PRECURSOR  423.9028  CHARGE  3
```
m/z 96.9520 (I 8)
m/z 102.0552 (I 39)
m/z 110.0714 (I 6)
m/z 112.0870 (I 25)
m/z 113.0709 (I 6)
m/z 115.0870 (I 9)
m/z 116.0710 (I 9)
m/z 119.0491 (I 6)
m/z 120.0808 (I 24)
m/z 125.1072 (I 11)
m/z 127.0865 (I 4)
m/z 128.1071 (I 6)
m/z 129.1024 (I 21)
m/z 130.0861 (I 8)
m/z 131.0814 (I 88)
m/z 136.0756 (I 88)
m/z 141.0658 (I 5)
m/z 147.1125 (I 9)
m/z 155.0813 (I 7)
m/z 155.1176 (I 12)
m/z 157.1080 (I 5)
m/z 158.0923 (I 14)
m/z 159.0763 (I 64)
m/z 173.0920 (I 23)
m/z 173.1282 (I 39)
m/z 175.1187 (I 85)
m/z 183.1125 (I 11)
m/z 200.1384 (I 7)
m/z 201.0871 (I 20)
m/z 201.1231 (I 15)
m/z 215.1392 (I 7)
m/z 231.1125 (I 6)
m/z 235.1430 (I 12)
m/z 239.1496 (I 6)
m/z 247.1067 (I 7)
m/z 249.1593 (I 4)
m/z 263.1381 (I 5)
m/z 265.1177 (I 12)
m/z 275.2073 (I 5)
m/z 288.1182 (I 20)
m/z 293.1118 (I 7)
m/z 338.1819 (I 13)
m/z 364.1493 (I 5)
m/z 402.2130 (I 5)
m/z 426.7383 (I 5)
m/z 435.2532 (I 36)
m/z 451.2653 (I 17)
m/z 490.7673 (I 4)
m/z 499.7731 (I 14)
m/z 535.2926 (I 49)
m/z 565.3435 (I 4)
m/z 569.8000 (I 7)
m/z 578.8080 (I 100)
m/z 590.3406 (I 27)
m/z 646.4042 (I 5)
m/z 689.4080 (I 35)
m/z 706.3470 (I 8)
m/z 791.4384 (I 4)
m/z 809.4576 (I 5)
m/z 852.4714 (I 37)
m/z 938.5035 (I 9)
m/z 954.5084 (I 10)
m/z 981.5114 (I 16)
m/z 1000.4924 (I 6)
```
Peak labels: 175.12 y1+ +R; 338.18 y2+ +Y; 451.27 y3+ +L; 435.25 y6++ +YVR; 499.77 y7++ +E; 535.29 y8++ +A; 578.81 y9++ +S; 201.12 b2+ +LS; 157.11 y1-H2O+; 158.09 y1-NH3+; 590.34 y4-NH3+; 689.41 y5-NH3+; 852.47 y6-NH3+; 426.74 y6-NH3++; 981.51 y7-NH3+; 490.77 y7-H2O++; 569.80 y9-H2O++; 183.11 b2-H2O+; 173.13 a2+; 131.08 internal SA-CO; 141.07 internal SA-H2O; 159.08 internal SA; 173.09 internal AE-CO; 201.09 internal AE; 235.14 internal YV-CO; 263.14 internal YV; 265.12 internal EY-CO; 288.12 internal SAE; 293.11 internal EY; 364.15 internal AEY; 102.06 E immonium; 112.09 R-NH3 immonium; 136.08 Y immonium
Assignment: LSAEYVRLYR (prob. 99%)
Mods: none | Chemical formula: C58H92N16O16 | Calculated mass: 1268.6877 Da | Error: -0.9 ppm | Measured neutral mass: 1268.687 Da | Residues the ladder does not order: Y5-R7

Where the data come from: The protease used was trypsin. Dissociation method: HCD.